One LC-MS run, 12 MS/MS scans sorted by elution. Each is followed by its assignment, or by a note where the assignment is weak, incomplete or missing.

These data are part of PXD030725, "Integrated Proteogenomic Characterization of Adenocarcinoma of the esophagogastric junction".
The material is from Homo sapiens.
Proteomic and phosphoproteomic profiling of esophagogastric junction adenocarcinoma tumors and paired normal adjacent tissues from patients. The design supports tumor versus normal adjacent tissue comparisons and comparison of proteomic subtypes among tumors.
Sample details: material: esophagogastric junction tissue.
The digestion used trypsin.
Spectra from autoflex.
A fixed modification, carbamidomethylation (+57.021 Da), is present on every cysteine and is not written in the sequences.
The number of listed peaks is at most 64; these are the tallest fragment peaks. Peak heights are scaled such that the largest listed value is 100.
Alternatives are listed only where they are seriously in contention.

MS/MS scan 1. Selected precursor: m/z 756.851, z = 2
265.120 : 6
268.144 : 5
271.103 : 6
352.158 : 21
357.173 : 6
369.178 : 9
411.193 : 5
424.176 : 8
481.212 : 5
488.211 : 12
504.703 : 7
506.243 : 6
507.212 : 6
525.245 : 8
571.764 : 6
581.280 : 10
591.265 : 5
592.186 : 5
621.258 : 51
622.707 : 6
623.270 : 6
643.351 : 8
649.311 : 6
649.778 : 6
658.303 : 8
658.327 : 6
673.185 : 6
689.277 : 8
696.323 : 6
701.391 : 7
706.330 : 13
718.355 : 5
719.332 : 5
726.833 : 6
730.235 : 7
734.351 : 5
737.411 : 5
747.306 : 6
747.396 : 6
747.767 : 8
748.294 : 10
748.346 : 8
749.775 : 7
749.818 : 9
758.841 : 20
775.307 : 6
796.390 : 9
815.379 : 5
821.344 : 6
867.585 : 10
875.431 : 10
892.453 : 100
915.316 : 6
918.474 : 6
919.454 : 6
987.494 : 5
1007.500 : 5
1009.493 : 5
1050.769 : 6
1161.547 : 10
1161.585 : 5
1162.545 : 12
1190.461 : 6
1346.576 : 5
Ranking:
- (+26)-GGGPGPGDPPPSETHK	0.30
Labelled peaks: b5 at 352.158, b7 at 506.243, y11(2+) at 581.280, b8 at 621.258, y13-18(2+) at 649.311, y13(2+) at 658.327, y15-18(2+) at 706.330, parent-17(2+) at 748.346, b10 at 815.379, y8-17 at 875.431, y8 at 892.453, y11 at 1161.547, y11 13C at 1162.545

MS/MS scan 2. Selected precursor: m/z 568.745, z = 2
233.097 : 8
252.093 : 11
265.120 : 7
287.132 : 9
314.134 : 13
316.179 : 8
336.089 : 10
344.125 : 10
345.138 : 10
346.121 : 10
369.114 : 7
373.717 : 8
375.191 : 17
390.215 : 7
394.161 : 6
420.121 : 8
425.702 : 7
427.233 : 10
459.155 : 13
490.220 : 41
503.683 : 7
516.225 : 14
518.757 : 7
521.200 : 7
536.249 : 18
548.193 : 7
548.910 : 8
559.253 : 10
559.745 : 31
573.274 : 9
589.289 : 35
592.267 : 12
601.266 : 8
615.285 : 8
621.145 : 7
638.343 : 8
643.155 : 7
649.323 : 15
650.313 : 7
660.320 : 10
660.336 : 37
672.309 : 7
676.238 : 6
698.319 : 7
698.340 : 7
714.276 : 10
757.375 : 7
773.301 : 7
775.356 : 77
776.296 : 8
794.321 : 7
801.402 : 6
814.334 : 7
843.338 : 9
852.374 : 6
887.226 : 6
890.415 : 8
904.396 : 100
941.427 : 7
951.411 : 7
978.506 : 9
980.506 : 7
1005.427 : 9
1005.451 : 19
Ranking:
- MTEDAVDAER	0.99
Bond coverage: 6 of 9 | Cleavage: one end was not made by the enzyme
Labelled peaks: b2 at 233.097, y2-17 at 287.132, b3-18 at 344.125, internal-TED at 346.121, b4-18 at 459.155, y4 at 490.220, b5 at 548.193, parent-18(2+) at 559.745, y5 at 589.289, y6 at 660.336, y7 at 775.356, y8 at 904.396, y9 at 1005.451

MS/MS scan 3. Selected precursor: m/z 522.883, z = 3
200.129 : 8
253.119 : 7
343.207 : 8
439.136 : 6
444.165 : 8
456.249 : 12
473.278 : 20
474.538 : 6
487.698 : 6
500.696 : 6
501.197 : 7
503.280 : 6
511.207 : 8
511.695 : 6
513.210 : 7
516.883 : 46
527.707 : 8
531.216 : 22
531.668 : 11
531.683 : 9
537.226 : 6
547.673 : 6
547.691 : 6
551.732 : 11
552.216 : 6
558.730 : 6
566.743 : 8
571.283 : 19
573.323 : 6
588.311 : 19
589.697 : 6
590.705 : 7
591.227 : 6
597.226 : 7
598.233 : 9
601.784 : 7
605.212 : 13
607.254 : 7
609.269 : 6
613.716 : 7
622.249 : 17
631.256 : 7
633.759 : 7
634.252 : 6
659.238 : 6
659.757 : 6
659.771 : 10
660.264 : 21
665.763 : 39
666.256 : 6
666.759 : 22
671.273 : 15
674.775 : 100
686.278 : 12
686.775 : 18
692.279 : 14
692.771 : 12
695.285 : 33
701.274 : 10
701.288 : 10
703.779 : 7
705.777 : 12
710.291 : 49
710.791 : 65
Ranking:
- FASEASGYQDNIAR + a calcium ion in place of two protons (+37.947 Da) (site open)	0.90
Labelled peaks: y4-17 at 456.249, y4 at 473.278, y8(2+) at 487.698, parent-18(3+) at 516.883, y9(2+) at 531.216, y10(2+) at 566.743, y11-18(2+) at 622.249, y11(2+) at 631.256, y12-18(2+) at 665.763, y12-17(2+) at 666.256, y12(2+) at 674.775, y13-18(2+) at 701.288, y13(2+) at 710.291, y13(2+) 13C at 710.791

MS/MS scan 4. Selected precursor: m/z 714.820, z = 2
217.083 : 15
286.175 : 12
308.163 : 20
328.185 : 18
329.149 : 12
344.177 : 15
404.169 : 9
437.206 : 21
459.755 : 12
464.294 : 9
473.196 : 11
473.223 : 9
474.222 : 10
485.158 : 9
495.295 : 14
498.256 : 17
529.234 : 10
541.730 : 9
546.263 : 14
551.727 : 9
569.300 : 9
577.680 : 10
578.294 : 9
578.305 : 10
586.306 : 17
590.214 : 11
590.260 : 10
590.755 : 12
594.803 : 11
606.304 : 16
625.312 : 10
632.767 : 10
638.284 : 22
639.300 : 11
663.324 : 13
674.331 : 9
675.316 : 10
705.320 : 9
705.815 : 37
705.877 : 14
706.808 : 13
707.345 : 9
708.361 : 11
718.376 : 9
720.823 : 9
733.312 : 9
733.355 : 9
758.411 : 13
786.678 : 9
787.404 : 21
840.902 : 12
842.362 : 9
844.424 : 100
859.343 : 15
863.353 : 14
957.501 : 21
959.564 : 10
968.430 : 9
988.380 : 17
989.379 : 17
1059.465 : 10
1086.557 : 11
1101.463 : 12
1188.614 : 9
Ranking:
- VDILENQTMDNH	0.70
Labelled peaks: b3 at 328.185, parent-18(2+) at 705.815, y7 at 859.343, y8 at 988.380, y8 13C at 989.379, y9 at 1101.463

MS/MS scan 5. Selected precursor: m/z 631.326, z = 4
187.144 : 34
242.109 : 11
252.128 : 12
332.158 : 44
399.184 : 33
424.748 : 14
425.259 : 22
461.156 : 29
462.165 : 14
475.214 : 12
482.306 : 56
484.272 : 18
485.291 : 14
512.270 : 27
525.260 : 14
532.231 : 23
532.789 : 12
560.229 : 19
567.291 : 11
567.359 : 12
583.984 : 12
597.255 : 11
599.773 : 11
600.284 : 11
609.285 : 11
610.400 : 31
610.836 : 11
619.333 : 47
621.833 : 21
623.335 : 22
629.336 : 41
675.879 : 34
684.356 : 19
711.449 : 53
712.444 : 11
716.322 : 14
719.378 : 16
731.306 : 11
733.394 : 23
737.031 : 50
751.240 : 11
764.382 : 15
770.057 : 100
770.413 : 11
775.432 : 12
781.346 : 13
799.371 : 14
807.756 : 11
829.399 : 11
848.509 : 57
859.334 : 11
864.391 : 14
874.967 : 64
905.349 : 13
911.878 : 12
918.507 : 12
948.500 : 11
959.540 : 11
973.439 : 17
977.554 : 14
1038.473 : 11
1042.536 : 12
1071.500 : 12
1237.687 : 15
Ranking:
- TIVCYHPSVDIPYEHTKPIPR	0.99
Bond coverage: 13 of 20
Labelled peaks: a2 at 187.144, internal-PSVD at 399.184, internal-CYH at 461.156, y4 at 482.306, internal-PSVDI at 512.270, internal-VCYH at 560.229, y5 at 610.400, y10(2+) at 619.333, y16(3+) at 629.336, y11(2+) at 675.879, y6 at 711.449, y12(2+) at 733.394, y18(3+) at 737.031, y19(3+) at 770.057, y20(3+) at 807.756, y7 at 848.509, y15(2+) at 874.967, y8-18 at 959.540, y8 at 977.554, y10 at 1237.687

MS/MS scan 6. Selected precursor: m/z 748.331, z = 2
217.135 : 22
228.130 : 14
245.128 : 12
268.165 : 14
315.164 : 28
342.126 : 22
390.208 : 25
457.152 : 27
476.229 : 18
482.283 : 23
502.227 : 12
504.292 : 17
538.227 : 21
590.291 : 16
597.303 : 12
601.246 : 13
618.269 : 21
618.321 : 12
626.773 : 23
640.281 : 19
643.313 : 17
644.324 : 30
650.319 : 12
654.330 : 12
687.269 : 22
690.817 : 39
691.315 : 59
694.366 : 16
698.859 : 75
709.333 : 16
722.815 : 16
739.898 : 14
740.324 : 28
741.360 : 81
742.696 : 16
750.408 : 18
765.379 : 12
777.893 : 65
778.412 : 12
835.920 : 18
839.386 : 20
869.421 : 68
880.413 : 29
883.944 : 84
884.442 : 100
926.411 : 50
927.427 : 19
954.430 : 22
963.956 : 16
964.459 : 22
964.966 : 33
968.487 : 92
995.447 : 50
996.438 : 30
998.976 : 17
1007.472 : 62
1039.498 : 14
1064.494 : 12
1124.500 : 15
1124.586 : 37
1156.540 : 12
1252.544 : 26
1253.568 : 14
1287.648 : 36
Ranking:
- DPEDISVDHPDEK	0.75
Labelled peaks: b3 at 342.126, b4 at 457.152, y12(2+) at 690.817, y12(2+) 13C at 691.315, y6 at 740.324, y7 at 839.386, y8 at 926.411, y9 at 1039.498

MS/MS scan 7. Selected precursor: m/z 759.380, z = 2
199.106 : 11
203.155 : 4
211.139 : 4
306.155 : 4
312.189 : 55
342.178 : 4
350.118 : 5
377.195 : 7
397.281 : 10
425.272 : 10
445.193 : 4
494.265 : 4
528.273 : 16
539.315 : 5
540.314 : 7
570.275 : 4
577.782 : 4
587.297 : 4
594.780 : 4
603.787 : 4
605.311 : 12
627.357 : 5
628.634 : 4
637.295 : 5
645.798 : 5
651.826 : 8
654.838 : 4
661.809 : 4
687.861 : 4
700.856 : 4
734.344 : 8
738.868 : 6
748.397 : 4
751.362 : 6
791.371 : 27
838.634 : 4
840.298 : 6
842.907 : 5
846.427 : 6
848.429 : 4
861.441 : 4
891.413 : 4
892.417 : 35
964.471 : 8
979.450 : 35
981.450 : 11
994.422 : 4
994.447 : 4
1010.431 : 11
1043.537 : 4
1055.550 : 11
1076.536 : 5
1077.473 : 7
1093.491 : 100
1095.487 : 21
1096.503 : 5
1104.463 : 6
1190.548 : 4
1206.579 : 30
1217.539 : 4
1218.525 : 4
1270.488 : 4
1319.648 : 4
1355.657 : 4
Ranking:
- (+26)-TALINSTGEEVAMR	0.90
Bond coverage: 10 of 13
Labelled peaks: b2 at 199.106, y2 at 306.155, b3 at 312.189, y3 at 377.195, b4 at 425.272, b5 at 539.315, y5-18 at 587.297, y11-18(2+) at 594.780, y11(2+) at 603.787, y5 at 605.311, y12-17(2+) at 651.826, y6 at 734.344, y7 at 791.371, y8 at 892.417, y9 at 979.450, y10 at 1093.491, y11 at 1206.579, y12 at 1319.648

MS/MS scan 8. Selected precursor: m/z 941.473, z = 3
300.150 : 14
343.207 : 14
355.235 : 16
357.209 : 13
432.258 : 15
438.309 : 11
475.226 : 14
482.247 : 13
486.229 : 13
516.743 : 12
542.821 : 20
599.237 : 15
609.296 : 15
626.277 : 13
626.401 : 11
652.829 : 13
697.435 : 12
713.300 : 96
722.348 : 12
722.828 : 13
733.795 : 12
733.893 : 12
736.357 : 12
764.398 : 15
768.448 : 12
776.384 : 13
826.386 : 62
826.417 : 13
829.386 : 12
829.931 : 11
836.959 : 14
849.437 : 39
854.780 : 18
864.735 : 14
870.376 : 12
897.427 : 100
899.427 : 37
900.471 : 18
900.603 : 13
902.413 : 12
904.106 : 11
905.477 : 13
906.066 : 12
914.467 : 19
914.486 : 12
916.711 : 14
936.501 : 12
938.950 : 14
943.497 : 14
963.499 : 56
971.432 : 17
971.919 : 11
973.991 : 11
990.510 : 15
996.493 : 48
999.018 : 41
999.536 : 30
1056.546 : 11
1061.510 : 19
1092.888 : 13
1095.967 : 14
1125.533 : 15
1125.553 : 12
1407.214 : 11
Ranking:
- STKPIVAAIN(deam)GSCLGGGLEVAISCQYR	0.80
Labelled peaks: b3-17 at 300.150, internal-IVAA at 355.235, internal-KPIV at 438.309, y4 at 626.277, b7 at 697.435, y5 at 713.300, b16(2+) at 764.398, b8 at 768.448, y6 at 826.386, b18(2+) at 849.437, y7 at 897.427, b20(2+) at 963.499, y18(2+) at 971.432, b21-17(2+) at 990.510, y8 at 996.493, b21(2+) at 999.018, y9 at 1125.533

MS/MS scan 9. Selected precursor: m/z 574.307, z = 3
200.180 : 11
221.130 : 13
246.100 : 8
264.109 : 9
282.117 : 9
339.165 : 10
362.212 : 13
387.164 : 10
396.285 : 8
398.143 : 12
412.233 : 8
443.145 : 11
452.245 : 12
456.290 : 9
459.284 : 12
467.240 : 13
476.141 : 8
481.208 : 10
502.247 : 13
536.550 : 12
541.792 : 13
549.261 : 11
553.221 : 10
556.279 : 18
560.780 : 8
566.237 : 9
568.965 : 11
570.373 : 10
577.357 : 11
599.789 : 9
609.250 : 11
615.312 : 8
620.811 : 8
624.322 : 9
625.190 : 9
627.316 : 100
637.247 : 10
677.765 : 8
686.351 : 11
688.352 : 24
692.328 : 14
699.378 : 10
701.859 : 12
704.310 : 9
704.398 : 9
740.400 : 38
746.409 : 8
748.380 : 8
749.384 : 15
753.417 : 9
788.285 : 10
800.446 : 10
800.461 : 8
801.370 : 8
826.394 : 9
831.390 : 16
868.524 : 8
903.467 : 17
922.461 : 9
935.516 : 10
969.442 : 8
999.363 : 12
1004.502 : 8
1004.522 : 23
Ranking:
- ILTFLETYLASGHQK	0.90
Bond coverage: 6 of 14
Labelled peaks: internal-SGH-18 at 264.109, internal-SGH at 282.117, y3 at 412.233, y8(2+) at 452.245, y5 at 556.279, b5-18 at 570.373, y11-17(2+) at 615.312, y6 at 627.316, y12-18(2+) at 688.352, y7 at 740.400, b7-18 at 800.461, y8 at 903.467, y9 at 1004.522

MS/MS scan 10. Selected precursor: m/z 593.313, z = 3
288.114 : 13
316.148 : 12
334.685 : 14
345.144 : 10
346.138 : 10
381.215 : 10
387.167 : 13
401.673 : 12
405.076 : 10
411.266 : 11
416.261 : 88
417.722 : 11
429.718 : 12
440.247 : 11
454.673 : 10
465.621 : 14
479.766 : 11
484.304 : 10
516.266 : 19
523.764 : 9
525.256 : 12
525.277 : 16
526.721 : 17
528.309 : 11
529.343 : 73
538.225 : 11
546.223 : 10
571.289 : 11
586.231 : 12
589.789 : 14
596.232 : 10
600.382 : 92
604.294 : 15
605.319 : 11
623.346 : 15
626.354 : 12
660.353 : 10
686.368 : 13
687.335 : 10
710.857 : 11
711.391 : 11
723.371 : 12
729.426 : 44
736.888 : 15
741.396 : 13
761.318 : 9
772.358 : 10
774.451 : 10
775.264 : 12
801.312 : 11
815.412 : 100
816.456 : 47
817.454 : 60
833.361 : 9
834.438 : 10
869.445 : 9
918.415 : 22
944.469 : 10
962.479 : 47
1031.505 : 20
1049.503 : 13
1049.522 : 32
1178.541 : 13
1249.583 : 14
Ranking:
- KLEISDEFSEAIGALR	0.99
Bond coverage: 9 of 15 | Cleavage: one end was not made by the enzyme
Labelled peaks: internal-ISD at 316.148, b6-18(2+) at 334.685, y4 at 416.261, b4 at 484.304, b9(2+) at 525.256, y5 at 529.343, b10(2+) at 589.789, y6 at 600.382, y11(2+) at 604.294, b6 at 686.368, y7 at 729.426, b7 at 815.412, y8 at 816.456, b8-18 at 944.469, b8 at 962.479, b9-18 at 1031.505, b9 at 1049.522, b10 at 1178.541, b11 at 1249.583

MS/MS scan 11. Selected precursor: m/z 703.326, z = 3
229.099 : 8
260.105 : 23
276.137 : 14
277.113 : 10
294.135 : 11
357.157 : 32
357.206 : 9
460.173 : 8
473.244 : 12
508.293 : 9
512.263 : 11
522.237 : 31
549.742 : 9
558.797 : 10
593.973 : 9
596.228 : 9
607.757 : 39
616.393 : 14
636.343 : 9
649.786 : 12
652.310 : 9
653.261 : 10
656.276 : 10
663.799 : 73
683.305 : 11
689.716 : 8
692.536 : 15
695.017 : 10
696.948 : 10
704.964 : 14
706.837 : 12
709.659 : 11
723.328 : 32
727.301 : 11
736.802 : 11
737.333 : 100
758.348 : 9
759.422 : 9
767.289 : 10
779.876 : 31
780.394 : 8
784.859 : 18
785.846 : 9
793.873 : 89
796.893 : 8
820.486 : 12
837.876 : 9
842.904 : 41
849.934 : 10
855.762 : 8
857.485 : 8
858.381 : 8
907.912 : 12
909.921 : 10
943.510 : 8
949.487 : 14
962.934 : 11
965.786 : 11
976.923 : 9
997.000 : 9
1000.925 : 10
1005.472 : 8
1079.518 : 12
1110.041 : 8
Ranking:
- KVEAAHCAACDLFIPMQF	0.90
Bond coverage: 6 of 17 | Cleavage: one end was not made by the enzyme
Labelled peaks: internal-PMQ at 357.157, y4 at 522.237, b10(2+) at 549.742, b6 at 636.343, b12(2+) at 663.799, b13(2+) at 737.333, b14-18(2+) at 784.859, b14(2+) at 793.873, b16(2+) at 907.912, b17-18(2+) at 962.934

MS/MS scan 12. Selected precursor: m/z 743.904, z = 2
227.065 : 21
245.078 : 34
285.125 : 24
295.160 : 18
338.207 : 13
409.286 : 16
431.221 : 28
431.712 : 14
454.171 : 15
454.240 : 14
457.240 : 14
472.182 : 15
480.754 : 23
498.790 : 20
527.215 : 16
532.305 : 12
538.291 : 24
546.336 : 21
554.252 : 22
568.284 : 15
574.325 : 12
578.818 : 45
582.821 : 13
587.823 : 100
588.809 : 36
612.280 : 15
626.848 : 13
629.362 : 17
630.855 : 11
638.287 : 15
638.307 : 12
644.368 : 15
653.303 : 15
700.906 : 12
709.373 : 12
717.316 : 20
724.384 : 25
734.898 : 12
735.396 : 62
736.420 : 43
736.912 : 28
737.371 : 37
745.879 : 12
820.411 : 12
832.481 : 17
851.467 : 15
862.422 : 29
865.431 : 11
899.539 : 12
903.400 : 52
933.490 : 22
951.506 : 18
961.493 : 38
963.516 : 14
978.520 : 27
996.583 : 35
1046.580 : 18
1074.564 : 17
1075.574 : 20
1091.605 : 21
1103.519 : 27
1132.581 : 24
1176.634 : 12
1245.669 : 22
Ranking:
- QLLNCLHVITLY	0.85
Bond coverage: 4 of 11 | Cleavage: one end was not made by the enzyme
Labelled peaks: b3-17 at 338.207, b7-18(2+) at 431.221, b7-17(2+) at 431.712, b8-18(2+) at 480.754, b10-18(2+) at 587.823, b5-17 at 612.280, b11-18(2+) at 644.368, b6-18 at 724.384, parent-18(2+) at 734.898, parent-17(2+) at 735.396, b7-17 at 862.422, b8-17 at 961.493, b8 at 978.520, b9 at 1091.605, y9 at 1132.581, y10 at 1245.669